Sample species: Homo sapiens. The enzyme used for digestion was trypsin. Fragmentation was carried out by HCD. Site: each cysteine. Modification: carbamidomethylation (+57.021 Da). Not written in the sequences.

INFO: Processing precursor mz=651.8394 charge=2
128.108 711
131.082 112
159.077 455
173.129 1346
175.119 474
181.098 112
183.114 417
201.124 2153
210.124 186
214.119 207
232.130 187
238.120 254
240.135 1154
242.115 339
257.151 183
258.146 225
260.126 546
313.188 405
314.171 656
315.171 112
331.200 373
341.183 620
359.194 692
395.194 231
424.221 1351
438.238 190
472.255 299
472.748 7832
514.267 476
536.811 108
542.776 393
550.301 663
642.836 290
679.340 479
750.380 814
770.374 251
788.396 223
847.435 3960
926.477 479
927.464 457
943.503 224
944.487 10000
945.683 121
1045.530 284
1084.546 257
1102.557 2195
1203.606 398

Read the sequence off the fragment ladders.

Precursor m/z = 651.8394, charge = 2+, neutral mass = 1301.664 Da.

Stepping through the y ions from the C-terminus, beginning from water plus a proton (19.018):
y1 175.119: +156.101 = R
y(n) 550.301: +375.182 = a stretch of undetermined residues
y(n) 679.340: +129.039 = E
y(n) 750.380: +71.040 = A
y(n) 847.435: +97.055 = P
y(n) 944.487: +97.052 = P
y(n) 1045.530: +101.043 = T
y(n) 1102.557: +57.027 = G
y(n) 1203.606: +101.049 = T
Last y -> MH+ (whole peptide): 99.07 = V

The b series is read from the N-terminus and starts from a proton (1.007):
b2 201.124: +200.117 = a gap that could be L/I + S, or T + V
b3 258.146: +57.022 = G
b4 359.194: +101.048 = T

These singly charged ions give only part of the sequence: VTGTPPAE<gap 375.182>R.

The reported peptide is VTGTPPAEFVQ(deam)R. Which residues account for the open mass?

375.182 Da is FVQ(deam), whose residues add up to 375.179.
Its calculated mass is 1301.662 Da, and the precursor gives 1301.664.

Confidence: almost certain, 99%
Annotated peaks:
y1 175.119
y4 550.301
y5 679.340
y6 750.380
y7 847.435
y7²⁺ 424.221
y8 944.487
y8²⁺ 472.748
y9 1045.530
y10 1102.557
y11 1203.606
b2 201.124
b3 258.146
b4 359.194
y8-H2O 926.477
y8-NH3 927.464
y9-H2O²⁺ 514.267
y10-H2O 1084.546
y10-H2O²⁺ 542.776
b2-H2O 183.114
b3-H2O 240.135
b4-H2O 341.183
b5-H2O 438.238
a2 173.129
a4 331.200
prec-H2O²⁺ 642.836
internal TG-CO 131.082
internal TG 159.077
internal TGT-H2O 242.115
internal TGT 260.126
internal PPAE 395.194